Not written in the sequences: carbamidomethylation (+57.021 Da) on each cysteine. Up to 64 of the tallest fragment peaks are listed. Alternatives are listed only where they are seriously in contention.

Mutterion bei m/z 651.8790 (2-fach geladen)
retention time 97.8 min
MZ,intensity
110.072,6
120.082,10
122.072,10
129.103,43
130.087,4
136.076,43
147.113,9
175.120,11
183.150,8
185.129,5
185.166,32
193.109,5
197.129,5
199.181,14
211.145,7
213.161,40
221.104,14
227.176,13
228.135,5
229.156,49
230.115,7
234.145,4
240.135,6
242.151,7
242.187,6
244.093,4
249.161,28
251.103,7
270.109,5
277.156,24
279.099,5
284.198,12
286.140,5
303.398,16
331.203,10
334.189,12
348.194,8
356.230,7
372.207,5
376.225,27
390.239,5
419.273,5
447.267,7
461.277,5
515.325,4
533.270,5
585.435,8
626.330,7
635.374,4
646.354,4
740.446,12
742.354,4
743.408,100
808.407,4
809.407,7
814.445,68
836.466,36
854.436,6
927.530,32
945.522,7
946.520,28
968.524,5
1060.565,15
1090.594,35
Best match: VLYIAPITQER (0.99)
Modifications: none
Chemical formula: C60H99N15O17
Matched intensity: 52%
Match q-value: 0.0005
From protein: Tripeptidyl-peptidase 2 (TppII, Q9V6K1)
Residues: 1062-1072
Neutral mass: 1301.743 Da
Fragment assignments: y1+ +R = 175.120, y4+ +TQE = 533.270, y5+ +I = 646.354, y6+ +P = 743.408, y6++ = 372.207, y7+ +A = 814.445, y8+ +I = 927.530, y9+ +Y = 1090.594, b2+ +VL = 213.161, b3+ +Y = 376.225, a2+ = 185.166, PI-CO internal = 183.150, IA internal = 185.129, PI internal = 211.145, TQ internal = 230.115, LY-CO internal = 249.161, LY internal = 277.156, YIA internal = 348.194, LYI internal = 390.239, LYIA internal = 461.277, imm Y = 136.076

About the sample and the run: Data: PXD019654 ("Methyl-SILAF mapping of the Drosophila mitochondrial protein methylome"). Species sampled: Drosophila melanogaster. The digesting enzyme was trypsin. Fragmentation by HCD.